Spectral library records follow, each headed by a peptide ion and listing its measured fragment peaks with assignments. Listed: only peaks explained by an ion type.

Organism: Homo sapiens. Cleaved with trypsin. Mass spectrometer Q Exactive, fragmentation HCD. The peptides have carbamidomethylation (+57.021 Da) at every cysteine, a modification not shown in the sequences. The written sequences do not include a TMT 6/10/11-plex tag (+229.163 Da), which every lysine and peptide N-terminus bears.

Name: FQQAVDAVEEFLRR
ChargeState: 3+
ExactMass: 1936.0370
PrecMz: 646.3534
MZ: [120.081,143.118,158.093,171.113,175.119,215.103,229.119,230.170,259.094,286.140,296.191,314.193,349.244,360.712,377.239,427.279,477.303,505.298,510.286,574.346,591.374,605.361,633.356,676.400,703.389,704.393,720.415,780.910,803.461,832.435,849.457,918.489,931.502,989.528,1002.543,1019.567,1088.595,1117.564,1134.590,1217.637]
rel_int: [299,188,54,99,883,66,59,626,72,185,306,106,174,229,425,116,57,593,498,212,200,161,1000,53,162,924,50,55,180,232,103,759,137,248,63,57,64,227,63,115]
label: ["imm(F)","int(AV-CO)","y1-NH3","int(AV)","y1","int(VD)","int(VE)","whole tag","int(EE)","int(AVD)","y4++","y2-NH3","a1","y5++","b1","y3-NH3","a2","b2","y8++","y4-NH3","y4","a3","b3","a4","y5-NH3","b4","y5","y13++","b5","y6-NH3","y6","b6","y7-NH3","b7","y8-NH3","y8","b8","y9-NH3","y9","b9"]
Probability: 99%

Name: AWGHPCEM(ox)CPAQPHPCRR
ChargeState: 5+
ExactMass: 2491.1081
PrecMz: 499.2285
MZ: [133.043,141.102,169.097,175.119,207.124,230.096,230.170,235.119,258.091,294.656,297.156,301.207,341.187,354.671,363.184,387.133,403.198,411.711,414.191,467.227,469.729,475.740,487.287,511.260,534.168,534.250,544.308,551.271,559.785,571.277,588.305,607.767,653.373,681.367,687.784,805.389]
rel_int: [315,78,122,502,145,174,230,467,333,135,134,165,338,105,147,222,81,654,92,245,479,179,126,435,152,821,583,90,913,389,205,355,399,1000,78,214]
label: ["imm(C(cam))","int(PA-CO)","int(PA)","y1","int(HP-CO)","int(PC-CO)","whole tag","int(HP)","int(PC)","y4++","int(PAQ)","b1","b4++","y5-NH3++","y5++","int(PCE)","y6-NH3++","y6++","int(PCR)","y7-NH3++","b6++","y7++","b2","y8++","int(PCEM(ox))","b7++","b3","y9-NH3++","y9++","y4-NH3","y4","b8++","a4","b4","b9++","y6-NH3"]
Probability: 99%

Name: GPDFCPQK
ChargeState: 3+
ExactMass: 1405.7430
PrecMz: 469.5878
MZ: [120.081,133.043,226.119,230.170,259.197,287.191,292.684,301.197,376.275,487.307,499.271,504.334,584.361,601.387,618.344,646.339,778.376,806.369]
rel_int: [295,155,27,275,18,87,22,71,337,111,1000,182,23,310,70,169,66,27]
label: ["imm(F)","imm(C(cam))","int(PQ)","whole tag","a1","b1","y3-NH3++","y3++","y1","y2-NH3","b3","y2","y3-NH3","y3","a4","b4","a5","b5"]
Probability: 99%

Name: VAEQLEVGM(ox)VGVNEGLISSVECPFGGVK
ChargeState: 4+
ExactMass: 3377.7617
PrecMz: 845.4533
MZ: [120.081,133.043,159.113,183.113,187.108,201.124,217.134,229.119,230.170,244.093,245.129,290.081,301.114,302.150,329.239,376.276,405.160,417.258,475.345,497.273,529.319,532.366,589.388,657.376,736.456,770.463,833.510,899.506,993.540,998.574,1055.596,1122.584,1393.799]
rel_int: [117,87,55,47,49,57,231,61,341,69,85,57,71,57,94,730,89,210,174,63,95,378,859,179,328,173,1000,370,217,395,105,186,52]
label: ["imm(F)","imm(C(cam))","int(SV-CO)","int(IS-H2O)","int(SV)","int(IS)","int(PF-CO)","int(EV)","whole tag","int(NE)","int(PF)","int(EC)","int(NEG)","int(PFG)","b1","y1","int(CPF)","y6++","y2","y7++","b3","y3","y4","b4","y5","b5","y6","b6","y7","b7","b8","y8","b12-CH4SO"]
Probability: 90%